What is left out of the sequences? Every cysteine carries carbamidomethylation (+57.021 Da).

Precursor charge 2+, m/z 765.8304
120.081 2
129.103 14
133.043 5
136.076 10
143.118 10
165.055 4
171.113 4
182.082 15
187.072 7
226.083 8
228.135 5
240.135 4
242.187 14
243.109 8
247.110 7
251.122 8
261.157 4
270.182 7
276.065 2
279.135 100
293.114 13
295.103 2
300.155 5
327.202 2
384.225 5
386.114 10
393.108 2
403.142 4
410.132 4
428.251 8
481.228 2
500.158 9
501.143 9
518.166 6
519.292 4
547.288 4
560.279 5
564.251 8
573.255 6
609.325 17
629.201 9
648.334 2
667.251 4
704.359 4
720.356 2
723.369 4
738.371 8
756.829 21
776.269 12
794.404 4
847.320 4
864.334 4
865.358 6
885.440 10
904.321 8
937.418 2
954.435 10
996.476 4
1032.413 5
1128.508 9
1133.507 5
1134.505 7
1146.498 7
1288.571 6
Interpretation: QNCDQFEKLGEY - 99%
Elemental formula: C65H95N17O24S; Error: +0.4 ppm; Share of listed intensity explained: 53%; Bond coverage: 8 of 11; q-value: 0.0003; From protein: Albumin (ALB, P02769); Position in protein: 413-424; Peptide ends: one end was not made by the enzyme
Peak identities: precursor-H2O^2 = 756.829 | y5 = 609.325 | y1 = 182.082 | int. KL = 242.187 | y2-H2O = 293.114 | b6-NH3 = 776.269 | int. LG-CO = 143.118 | b3-NH3 = 386.114 | y7 = 885.440 | Imm-Y = 136.076 | b4-NH3 = 501.143 | b4-H2O = 500.158 | y9 = 1128.508 | b5-NH3 = 629.201 | b2-NH3 = 226.083 | int. EKLG = 428.251 | b7-H2O = 904.321 | y6 = 738.371 | b2 = 243.109 | int. GE = 187.072 | b9-NH3 = 1146.498 | b9-H2O^2 = 573.255 | y10 = 1288.571 | b4 = 518.166 | int. LGE = 300.155 | Imm-C(cam) = 133.043 | b8-H2O = 1032.413 | y8-NH3 = 996.476 | b3 = 403.142 | int. LG = 171.113 | y4 = 481.228 | int. CD = 276.065 | y6-H2O = 720.356 | Imm-F = 120.081

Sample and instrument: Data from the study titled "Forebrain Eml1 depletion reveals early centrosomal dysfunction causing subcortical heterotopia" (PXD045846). Taxonomy: Mus musculus. Recorded for this sample: strain: Neuro2A; material: cells; genotype: BioID-EML1 T243A mutant; treatment: biotin; dose: 0.05 mM; extract: streptavidin pull-down of biotinylated proteins. The proteins were cleaved with trypsin. Note that the data were acquired on Q Exactive with HCD fragmentation.